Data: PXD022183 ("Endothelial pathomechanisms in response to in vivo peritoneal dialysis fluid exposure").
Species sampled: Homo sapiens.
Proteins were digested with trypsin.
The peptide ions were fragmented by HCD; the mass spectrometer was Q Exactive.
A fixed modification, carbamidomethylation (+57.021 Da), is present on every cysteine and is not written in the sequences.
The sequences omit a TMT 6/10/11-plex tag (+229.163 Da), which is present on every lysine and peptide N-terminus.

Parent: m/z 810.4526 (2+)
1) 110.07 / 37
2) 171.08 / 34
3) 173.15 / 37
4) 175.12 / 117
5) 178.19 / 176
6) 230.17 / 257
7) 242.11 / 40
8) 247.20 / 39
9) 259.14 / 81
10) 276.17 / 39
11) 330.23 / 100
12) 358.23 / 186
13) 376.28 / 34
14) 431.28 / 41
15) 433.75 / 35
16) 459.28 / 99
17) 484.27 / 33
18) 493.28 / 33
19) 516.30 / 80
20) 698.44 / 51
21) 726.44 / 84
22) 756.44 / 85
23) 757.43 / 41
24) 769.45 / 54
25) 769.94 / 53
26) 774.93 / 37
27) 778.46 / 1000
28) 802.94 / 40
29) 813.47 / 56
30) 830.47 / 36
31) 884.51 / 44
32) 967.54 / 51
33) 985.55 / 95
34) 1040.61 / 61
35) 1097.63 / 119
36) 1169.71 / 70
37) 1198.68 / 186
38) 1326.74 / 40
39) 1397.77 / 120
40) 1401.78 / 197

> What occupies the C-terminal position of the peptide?
R (arginine).

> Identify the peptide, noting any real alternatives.
1. QTGPISATLVM[Oxidation]TR (confident, 99%)

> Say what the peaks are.
175.12: y1; 230.17: cleaved tag; 259.14: y2-NH3; 276.17: y2; 330.23: a1; 358.23: b1; 431.28: a2; 459.28: b2; 516.30: b3; 698.44: a5; 726.44: b5; 778.46: precursor-CH4SO++; 813.47: b6; 830.47: y8-CH4SO; 884.51: b7; 967.54: b8-H2O; 985.55: b8; 1040.61: y10-CH4SO; 1097.63: y11-CH4SO; 1198.68: y12-CH4SO; 1326.74: b11-H2O

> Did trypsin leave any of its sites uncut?
There are none.

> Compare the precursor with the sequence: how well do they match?
Using the theoretical m/z of 810.4530, one obtains an error of -0.5 ppm.

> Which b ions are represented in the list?
b1, b2, b3, b5, b6, b7 and b8.

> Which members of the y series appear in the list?
y1 and y2.